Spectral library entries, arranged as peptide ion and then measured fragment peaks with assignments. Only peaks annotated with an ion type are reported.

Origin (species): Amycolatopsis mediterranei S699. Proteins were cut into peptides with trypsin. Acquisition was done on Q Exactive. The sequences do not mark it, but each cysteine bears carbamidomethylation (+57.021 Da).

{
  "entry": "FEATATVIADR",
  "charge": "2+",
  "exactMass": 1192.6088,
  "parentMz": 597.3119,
  "peak_list": [[84.045,374,"Imm-E-H2O"],[86.097,2671,"Imm-L/I"],[102.055,1033,"Imm-E"],[120.081,10000,"Imm-F"],[145.097,341,"int. AT-CO"],[155.081,486,"int. AT-H2O"],[173.091,1173,"int. AT"],[175.119,3811,"y1"],[201.088,303,"int. EA"],[201.123,515,"int. TV"],[249.123,9126,"a2"],[277.118,8184,"b2"],[348.155,1782,"b3"],[361.182,1212,"y3"],[474.265,2537,"y4"],[573.333,2561,"y5"],[674.382,5327,"y6"],[745.420,4563,"y7"],[846.467,4819,"y8"],[899.487,965,"y9-H2O"],[917.503,9966,"y9"],[1028.530,379,"y10-H2O"],[1046.536,418,"y10"]]
}
Reliability: 99%

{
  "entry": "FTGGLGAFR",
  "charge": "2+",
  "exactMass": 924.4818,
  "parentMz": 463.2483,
  "peak_list": [[74.061,790,"Imm-T"],[86.097,7642,"Imm-L/I"],[120.081,10000,"Imm-F"],[131.081,141,"int. TG-CO"],[141.066,173,"int. TG-H2O"],[158.091,337,"y1-NH3"],[159.076,487,"int. TG"],[175.119,1560,"y1"],[216.097,483,"int. TGG"],[221.128,5176,"a2"],[231.112,721,"b2-H2O"],[249.123,1394,"b2"],[288.134,234,"b3-H2O"],[305.159,406,"y2-NH3"],[393.224,174,"y3"],[433.219,212,"y4-NH3"],[450.245,3567,"y4"],[563.330,859,"y5"],[620.350,1340,"y6"],[660.347,417,"y7-NH3"],[677.371,9883,"y7"],[778.420,2700,"y8"]]
}
Reliability: 99%

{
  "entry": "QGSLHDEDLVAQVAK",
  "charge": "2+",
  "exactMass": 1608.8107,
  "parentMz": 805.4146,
  "peak_list": [[129.102,4149,"y1-H2O"],[130.086,1014,"y1-NH3"],[147.113,4780,"y1"],[186.088,711,"b2"],[200.103,2684,"int. AQ"],[200.139,2027,"y2-H2O"],[218.150,7933,"y2"],[228.133,607,"int. QV"],[273.120,1540,"b3"],[299.171,1766,"int. VAQ"],[317.217,4020,"y3"],[368.193,677,"b4-H2O"],[445.278,1033,"y4"],[506.239,2346,"b5-NH3"],[516.312,4096,"y5"],[539.250,2209,"b10-NH3(2+)"],[574.772,1796,"b11-NH3(2+)"],[583.279,606,"b11(2+)"],[583.777,833,"b11(2+) iso1"],[612.811,726,"y11(2+)"],[621.263,1758,"b6-NH3"],[638.803,2870,"b12-NH3(2+)"],[728.473,690,"y7"],[796.911,10000,"prec-NH3(2+)"],[865.333,2661,"b8-NH3"],[972.523,751,"y9"],[978.426,3482,"b9-NH3"],[1077.487,2846,"b10-NH3"],[1087.568,786,"y10"],[1148.530,2316,"b11-NH3"],[1165.549,704,"b11"],[1224.629,616,"y11"],[1276.579,1878,"b12-NH3"]]
}
Reliability: 99%